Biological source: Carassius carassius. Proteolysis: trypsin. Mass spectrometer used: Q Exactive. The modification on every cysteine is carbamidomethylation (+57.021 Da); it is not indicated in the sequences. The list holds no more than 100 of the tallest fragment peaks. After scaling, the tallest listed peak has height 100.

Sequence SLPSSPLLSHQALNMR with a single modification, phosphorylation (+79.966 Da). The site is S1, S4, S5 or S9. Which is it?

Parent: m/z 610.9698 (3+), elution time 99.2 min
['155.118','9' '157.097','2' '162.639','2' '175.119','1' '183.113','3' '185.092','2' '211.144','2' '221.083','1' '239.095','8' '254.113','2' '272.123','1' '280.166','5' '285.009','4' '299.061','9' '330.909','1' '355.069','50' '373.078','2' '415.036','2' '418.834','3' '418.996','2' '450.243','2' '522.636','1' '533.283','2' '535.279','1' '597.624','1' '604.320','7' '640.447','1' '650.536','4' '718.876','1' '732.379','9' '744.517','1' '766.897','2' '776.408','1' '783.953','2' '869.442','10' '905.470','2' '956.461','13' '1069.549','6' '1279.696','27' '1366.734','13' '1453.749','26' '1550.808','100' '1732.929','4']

Modification at S1 explains y13 at 1453.749 and y14 at 1550.808; modification at S4 does not. ion(s): y12 at 1366.734, y13 at 1453.749 and y14 at 1550.808 | fits: S1 | does not fit: S5. Evidence: y11 at 1279.696, y13 at 1453.749 and y14 at 1550.808. Fits S1. Does not fit S9. The modification is on S1: S(+79.97)LPSSPLLSHQALNMR.

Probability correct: 85%
Not ruled out: SLPSS(+79.97)PLLSHQALNMR (5%)
Ions assigned (first sequence): 157.097 [internal PS-CO] | 175.119 [y1] | 183.113 [b2-H3PO4] | 185.092 [internal PS] | 211.144 [internal LP] | 254.113 [internal PSS-H2O] | 272.123 [internal PSS] | 280.166 [b3-H3PO4] | 450.243 [internal HQAL] | 533.283 [y4] | 535.279 [y9 2+] | 604.320 [y5] | 718.876 [y13-NH3 2+] | 732.379 [y6] | 766.897 [y14-H2O 2+] | 869.442 [y7] | 956.461 [y8] | 1069.549 [y9] | 1279.696 [y11] | 1366.734 [y12] | 1453.749 [y13] | 1550.808 [y14]